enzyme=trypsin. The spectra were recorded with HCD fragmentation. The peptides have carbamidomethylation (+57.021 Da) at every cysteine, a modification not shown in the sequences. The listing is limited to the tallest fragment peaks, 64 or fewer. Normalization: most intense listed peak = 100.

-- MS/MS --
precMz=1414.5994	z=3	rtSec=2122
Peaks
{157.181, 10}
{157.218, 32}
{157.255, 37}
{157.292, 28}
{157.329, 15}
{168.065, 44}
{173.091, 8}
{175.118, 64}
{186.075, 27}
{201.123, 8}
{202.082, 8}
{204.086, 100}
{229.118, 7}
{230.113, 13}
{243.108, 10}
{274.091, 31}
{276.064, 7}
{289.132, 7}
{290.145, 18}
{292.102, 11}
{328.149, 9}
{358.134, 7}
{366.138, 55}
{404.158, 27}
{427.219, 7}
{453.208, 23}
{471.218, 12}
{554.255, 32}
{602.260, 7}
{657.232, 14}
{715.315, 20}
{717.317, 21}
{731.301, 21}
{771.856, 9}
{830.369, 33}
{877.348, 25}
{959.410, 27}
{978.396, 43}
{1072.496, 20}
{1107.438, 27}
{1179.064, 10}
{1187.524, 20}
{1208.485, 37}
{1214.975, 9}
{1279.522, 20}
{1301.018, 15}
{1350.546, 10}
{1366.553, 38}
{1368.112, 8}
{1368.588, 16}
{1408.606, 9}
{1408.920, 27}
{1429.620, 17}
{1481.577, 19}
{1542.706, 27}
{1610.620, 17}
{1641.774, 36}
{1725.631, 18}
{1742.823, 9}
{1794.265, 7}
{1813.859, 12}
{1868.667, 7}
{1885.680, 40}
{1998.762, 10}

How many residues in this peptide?
36 residues.

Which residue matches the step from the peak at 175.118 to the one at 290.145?
The interval measures 115.027 and matches aspartate (D), residue mass 115.027.

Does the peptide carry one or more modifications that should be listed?
No reportable modification.

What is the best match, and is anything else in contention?
KCDPTEVELDNQIVTATQSNICDEDSATETCYTYDR
Confidence: 0.90
Competing matches: none found

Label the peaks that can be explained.
int TA: 173.09
y1: 175.12
int VT: 201.12
int SN: 202.08
int EV: 229.12
int TQ: 230.11
int NQ: 243.11
int CD: 276.06
b2: 289.13
y2: 290.15
int PTE: 328.15
int DNQ: 358.13
b3: 404.16
int PTEV: 427.22
y3: 453.21
int LDNQ: 471.22
y4: 554.26
b5: 602.26
b12²⁺: 715.32
y5: 717.32
b6: 731.30
b13²⁺: 771.86
b7: 830.37
y6: 877.35
b8: 959.41
y7: 978.40
b9: 1072.50
y8: 1107.44
b21²⁺: 1179.06
b10: 1187.52
y9: 1208.49
y20²⁺: 1214.98
y10: 1279.52
y22²⁺: 1301.02
y23²⁺: 1350.55
y11: 1366.55
p-H2O³⁺: 1408.61
p-NH3³⁺: 1408.92
b12: 1429.62
y12: 1481.58
b13: 1542.71
y13: 1610.62
b14: 1641.77
b15: 1742.82
b16: 1813.86
y15-NH3: 1868.67
y15: 1885.68
y16: 1998.76

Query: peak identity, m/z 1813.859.
m/z: 1813.859 | Ion: b16 | Description: the first 16 residues (KCDPTEVELDNQIVTA), charge 1+